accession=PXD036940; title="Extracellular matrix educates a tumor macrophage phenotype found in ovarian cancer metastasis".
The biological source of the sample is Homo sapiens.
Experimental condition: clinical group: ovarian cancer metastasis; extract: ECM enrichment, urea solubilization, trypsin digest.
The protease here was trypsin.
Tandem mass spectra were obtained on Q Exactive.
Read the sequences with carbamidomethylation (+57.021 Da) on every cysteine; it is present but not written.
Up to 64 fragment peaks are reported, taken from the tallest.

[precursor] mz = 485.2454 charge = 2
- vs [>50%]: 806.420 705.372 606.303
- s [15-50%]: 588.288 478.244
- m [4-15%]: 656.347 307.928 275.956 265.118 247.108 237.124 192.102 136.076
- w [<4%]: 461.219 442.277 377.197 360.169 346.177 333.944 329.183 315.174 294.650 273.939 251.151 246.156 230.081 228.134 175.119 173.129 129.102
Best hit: YTVQTMAR
Probability correct: 0.99
PTMs: none
Elemental formula: C41H68N12O13S
Precursor mass error: +1.3 ppm
Intensity explained: 87%
Bond coverage: 7 of 7
Protein's organism: Homo sapiens
Neutral mass: 968.476 Da
Residues whose order the peaks leave open: none
Peak identities:
136.076	imm. Y
175.119	y1
228.134	int VQ
237.124	a2
246.156	y2
247.108	b2-H2O
265.118	b2
294.650	y5-H2O++
329.183	int TVQ
346.177	b3-H2O
360.169	y3-NH3
377.197	y3
461.219	y4-NH3
478.244	y4
588.288	y5-H2O
606.303	y5
705.372	y6
806.420	y7